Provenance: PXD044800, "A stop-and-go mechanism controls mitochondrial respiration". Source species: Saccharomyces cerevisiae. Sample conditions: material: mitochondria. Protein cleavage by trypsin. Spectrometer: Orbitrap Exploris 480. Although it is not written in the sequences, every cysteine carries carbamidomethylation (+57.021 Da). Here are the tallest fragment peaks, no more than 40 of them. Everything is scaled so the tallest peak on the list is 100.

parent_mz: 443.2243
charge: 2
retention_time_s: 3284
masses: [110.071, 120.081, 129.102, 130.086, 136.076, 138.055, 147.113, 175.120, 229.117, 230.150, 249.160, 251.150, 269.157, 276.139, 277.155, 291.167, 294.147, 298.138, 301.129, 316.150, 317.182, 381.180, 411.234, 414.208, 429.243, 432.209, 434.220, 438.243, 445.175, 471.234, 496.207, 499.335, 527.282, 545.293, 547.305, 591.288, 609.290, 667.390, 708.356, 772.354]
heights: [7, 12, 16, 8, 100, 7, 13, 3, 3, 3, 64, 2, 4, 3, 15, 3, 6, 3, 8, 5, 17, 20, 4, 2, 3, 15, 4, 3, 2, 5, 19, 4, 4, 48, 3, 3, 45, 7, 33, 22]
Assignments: 147.11 -> y1 +K, 294.15 -> y2 +M[Oxidation], 381.18 -> y3 +S, 496.21 -> y4 +D, 609.29 -> y5 +L, 772.35 -> y6 +Y, 277.16 -> b2 +LY, 129.10 -> y1-H2O, 130.09 -> y1-NH3, 230.15 -> y2-CH4SO, 276.14 -> y2-H2O, 317.18 -> y3-CH4SO, 432.21 -> y4-CH4SO, 545.29 -> y5-CH4SO, 708.36 -> y6-CH4SO, 249.16 -> a2, 434.22 -> parent-H2O^2, 229.12 -> internal LD, 298.14 -> internal LDS-H2O, 316.15 -> internal LDS, 136.08 -> imm(Y)
Peptide matches:
- LYLDSM[Oxidation]K - 99%
Monoisotopic mass: 884.4314 Da
Backbone bonds with an ion: 6 of 6
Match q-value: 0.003
Protein: MIOREX complex component 9 (MRX9, Q07349)